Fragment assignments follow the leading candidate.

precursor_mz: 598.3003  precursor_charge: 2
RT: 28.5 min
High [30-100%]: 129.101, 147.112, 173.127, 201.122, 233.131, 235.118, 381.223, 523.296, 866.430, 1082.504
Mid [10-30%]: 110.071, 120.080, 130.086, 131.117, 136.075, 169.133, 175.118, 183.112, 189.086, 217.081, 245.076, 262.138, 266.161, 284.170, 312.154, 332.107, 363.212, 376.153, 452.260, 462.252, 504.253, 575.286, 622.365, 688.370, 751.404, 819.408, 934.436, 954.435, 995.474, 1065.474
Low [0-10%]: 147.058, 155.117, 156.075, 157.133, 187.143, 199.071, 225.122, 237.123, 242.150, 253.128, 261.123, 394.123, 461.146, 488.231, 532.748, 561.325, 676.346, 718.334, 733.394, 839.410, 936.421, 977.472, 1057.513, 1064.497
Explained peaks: y1 147.112; y2 284.170; y3 381.223; y4 452.260; y5 523.296; y6 622.365; y7 751.404; y8 866.430; y9 995.474; y10 1082.504; b2 201.122; y1-H2O 129.101; y1-NH3 130.086; y2-H2O 266.161; y3-H2O 363.212; y7-H2O 733.394; y9-H2O 977.472; y10-H2O 1064.497; y10-NH3 1065.474; y10-H2O^2 532.748; b2-H2O 183.112; b3-H2O 312.154; a2 173.127; int(SE-CO) 189.086; int(SE-H2O) 199.071; int(SE) 217.081; int(PH) 235.118; int(VAA) 242.150; int(ED) 245.076; int(SED) 332.107; int(SEDE) 461.146; Imm-H 110.071
Top hit: LSEDEVAAPHK
ID confidence: near certain
Precursor error: -1.7 ppm
Bond coverage: 10 of 10
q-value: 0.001
Neutral mass: 1194.586 Da
Order not shown by the fragments: none

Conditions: Protein digestion was performed with trypsin. Run on Orbitrap Exploris 480, fragmented with HCD.